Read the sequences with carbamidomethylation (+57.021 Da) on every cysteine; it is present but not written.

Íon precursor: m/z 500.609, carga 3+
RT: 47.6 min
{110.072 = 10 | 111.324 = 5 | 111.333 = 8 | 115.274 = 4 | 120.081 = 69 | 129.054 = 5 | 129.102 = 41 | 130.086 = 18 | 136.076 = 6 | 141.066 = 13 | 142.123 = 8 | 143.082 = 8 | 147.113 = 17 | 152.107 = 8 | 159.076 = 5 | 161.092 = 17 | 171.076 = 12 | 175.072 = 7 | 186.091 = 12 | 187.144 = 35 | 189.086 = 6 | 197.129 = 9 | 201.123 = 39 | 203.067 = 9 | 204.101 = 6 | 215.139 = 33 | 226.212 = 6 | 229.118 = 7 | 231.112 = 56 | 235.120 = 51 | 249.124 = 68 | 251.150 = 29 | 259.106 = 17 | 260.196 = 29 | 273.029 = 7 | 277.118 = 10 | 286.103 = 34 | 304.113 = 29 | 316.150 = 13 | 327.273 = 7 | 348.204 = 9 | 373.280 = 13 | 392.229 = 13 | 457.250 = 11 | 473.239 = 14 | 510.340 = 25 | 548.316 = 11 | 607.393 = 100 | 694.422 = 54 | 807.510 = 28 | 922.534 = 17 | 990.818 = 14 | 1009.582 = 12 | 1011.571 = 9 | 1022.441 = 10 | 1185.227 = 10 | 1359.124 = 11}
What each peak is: 147.113 [y1 +K]; 260.196 [y2 +L]; 373.280 [y3 +L]; 187.144 [y3++]; 510.340 [y4 +H]; 607.393 [y5 +P]; 694.422 [y6 +S]; 807.510 [y7 +L]; 922.534 [y8 +D]; 277.118 [b2 +EF]; 129.102 [y1-H2O]; 130.086 [y1-NH3]; 259.106 [b2-H2O]; 473.239 [b4-H2O]; 249.124 [a2]; 161.092 [internal-TS-CO]; 171.076 [internal-TS-H2O]; 175.072 [internal-SD-CO]; 189.086 [internal-TS]; 197.129 [internal-LT-H2O]; 201.123 [internal-LS]; 203.067 [internal-SD]; 215.139 [internal-LT]; 229.118 [internal-DL]; 235.120 [internal-PH]; 251.150 [internal-HL]; 286.103 [internal-TSD-H2O]; 304.113 [internal-TSD]; 316.150 [internal-SDL]; 348.204 [internal-PHL]; 110.072 [imm H]; 120.081 [imm F]
Proposed peptide: EFLTSDLSPHLLK
Match probability: 0.99
Next best: none close
Modifications: none | Formula: C69H110N16O21 | Monoisotopic mass: 1498.8031 Da | Intensity explained: 77%

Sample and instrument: This sample is of Homo sapiens origin. Peptides were produced with trypsin as the protease. The experiment used HCD for fragmentation.